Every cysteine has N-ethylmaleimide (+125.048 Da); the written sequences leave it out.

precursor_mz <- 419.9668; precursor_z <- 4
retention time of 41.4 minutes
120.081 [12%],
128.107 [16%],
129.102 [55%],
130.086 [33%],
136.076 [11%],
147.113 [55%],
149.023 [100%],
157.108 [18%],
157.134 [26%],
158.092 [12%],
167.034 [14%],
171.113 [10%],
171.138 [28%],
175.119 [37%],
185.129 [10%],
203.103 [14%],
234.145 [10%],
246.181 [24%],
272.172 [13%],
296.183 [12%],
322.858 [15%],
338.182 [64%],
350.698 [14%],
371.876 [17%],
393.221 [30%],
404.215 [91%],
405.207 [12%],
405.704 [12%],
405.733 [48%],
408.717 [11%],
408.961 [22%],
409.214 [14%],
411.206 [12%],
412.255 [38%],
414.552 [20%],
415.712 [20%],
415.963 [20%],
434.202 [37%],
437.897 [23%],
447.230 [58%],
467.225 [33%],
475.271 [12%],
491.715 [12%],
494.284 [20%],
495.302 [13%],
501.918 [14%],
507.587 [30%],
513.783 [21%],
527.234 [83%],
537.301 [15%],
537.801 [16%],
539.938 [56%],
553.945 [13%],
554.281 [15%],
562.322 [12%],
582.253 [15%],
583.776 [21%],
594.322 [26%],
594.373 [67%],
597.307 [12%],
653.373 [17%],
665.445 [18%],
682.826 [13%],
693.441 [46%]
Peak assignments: 175.119 (y1 +R) | 338.182 (y2 +Y) | 467.225 (y3 +E) | 582.253 (y4 +D) | 434.202 (y6(2+) +RE) | 491.715 (y7(2+) +D) | 527.234 (y8(2+) +A) | 583.776 (y9(2+) +I) | 682.826 (y11(2+) +PT) | 507.587 (y12(3+) +R) | 157.108 (b2(2+) +RR) | 405.733 (b7(2+)) | 322.858 (b8(3+) +R) | 404.215 (b10(3+) +ED) | 447.230 (b11(3+) +E) | 158.092 (y1-NH3) | 296.183 (b2-NH3) | 494.284 (b4-NH3) | 475.271 (b8-NH3(2+)) | 597.307 (b10-NH3(2+)) | 415.712 (precursor-NH3(4+)) | 157.134 (int IA-CO) | 185.129 (int IA) | 136.076 (Imm-Y) | 415.963 (precursor-NH3(4+)+i)
Proposed sequence: RRPTIADREDEYR
Confidence in the match: confident
Formula: C69H113N25O24; Theoretical neutral mass: 1675.8390 Da; Explained intensity: 43%; Backbone bonds with an ion: 11 of 12; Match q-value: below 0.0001; Precursor neutral mass: 1675.838 Da; Order taken from the database: P3-T4

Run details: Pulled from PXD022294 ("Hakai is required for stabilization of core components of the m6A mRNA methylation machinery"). The sample material stems from Drosophila melanogaster. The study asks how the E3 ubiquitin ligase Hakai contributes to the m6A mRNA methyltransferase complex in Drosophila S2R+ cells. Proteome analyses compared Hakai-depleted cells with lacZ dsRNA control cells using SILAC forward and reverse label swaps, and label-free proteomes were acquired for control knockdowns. Conditions of this sample: strain: S2R+; material: cells; genotype: control knockdown (lacZ dsRNA). Proteins were digested with trypsin. How were the spectra acquired? On Q Exactive Plus, using HCD.